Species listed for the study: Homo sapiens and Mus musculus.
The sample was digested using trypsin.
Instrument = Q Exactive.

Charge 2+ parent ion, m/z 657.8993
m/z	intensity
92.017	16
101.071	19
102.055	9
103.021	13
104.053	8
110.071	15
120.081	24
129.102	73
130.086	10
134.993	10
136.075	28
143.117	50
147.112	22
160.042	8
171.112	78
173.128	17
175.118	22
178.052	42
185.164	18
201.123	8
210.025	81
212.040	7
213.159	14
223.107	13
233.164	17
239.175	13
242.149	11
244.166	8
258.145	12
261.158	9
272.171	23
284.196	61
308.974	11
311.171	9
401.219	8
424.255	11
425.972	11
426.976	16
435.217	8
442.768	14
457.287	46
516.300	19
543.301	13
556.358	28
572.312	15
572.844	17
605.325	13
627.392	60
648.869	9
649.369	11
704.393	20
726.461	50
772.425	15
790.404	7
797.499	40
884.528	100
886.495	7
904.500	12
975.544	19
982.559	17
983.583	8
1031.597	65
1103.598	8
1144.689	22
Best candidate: AVLFSAVAVGKPR
Probability correct: 99%
Close rivals: none
Elemental formula: C61H103N17O15 | Theoretical neutral mass: 1313.7820 Da | Backbone bonds with an ion: 10 of 12 | Measured neutral mass: 1313.784 Da | Cleavage: one end was not made by the enzyme | Order not fixed by the main ion series: A1-V2, G10-K11
Fragment assignments:
m/z 120.08: imm. F
m/z 143.12: a2
m/z 171.11: b2
m/z 175.12: y1
m/z 185.16: internal VL-CO
m/z 213.16: internal VL
m/z 233.16: internal LF-CO
m/z 242.15: internal AVA
m/z 258.15: internal SAV
m/z 261.16: internal LF
m/z 272.17: y2
m/z 284.20: b3
m/z 442.77: y9²⁺
m/z 457.29: y4
m/z 516.30: y10²⁺
m/z 556.36: y5
m/z 572.84: y11²⁺
m/z 627.39: y6
m/z 726.46: y7
m/z 797.50: y8
m/z 884.53: y9
m/z 1031.60: y10
m/z 1144.69: y11